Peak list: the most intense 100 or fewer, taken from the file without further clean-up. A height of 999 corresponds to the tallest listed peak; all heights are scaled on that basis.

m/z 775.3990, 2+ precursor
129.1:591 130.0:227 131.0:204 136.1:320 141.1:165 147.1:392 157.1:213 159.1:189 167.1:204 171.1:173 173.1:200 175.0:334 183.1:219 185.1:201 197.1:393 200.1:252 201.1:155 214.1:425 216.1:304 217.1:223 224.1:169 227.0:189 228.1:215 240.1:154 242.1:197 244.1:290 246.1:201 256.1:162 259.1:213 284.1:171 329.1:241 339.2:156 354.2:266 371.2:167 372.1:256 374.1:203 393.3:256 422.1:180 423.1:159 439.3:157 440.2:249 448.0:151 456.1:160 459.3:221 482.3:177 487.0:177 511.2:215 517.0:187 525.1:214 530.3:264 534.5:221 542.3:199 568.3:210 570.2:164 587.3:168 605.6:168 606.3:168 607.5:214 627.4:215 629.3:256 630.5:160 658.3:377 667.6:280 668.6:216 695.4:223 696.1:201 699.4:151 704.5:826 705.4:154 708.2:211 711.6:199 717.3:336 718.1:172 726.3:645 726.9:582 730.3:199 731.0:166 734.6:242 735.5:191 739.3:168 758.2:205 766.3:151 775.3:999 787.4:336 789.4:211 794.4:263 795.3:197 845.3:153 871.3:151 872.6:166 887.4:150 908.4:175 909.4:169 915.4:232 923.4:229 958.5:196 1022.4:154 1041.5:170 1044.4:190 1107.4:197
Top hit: unassigned

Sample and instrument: The biological source of the sample is Mus musculus. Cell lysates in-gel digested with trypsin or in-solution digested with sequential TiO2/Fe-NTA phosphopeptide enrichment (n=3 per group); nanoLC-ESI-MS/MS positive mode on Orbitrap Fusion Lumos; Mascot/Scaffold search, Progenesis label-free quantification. Sample conditions: material: endothelial cells. Acquired on Orbitrap Fusion Lumos. Fragment tolerance: 0.5 m/z.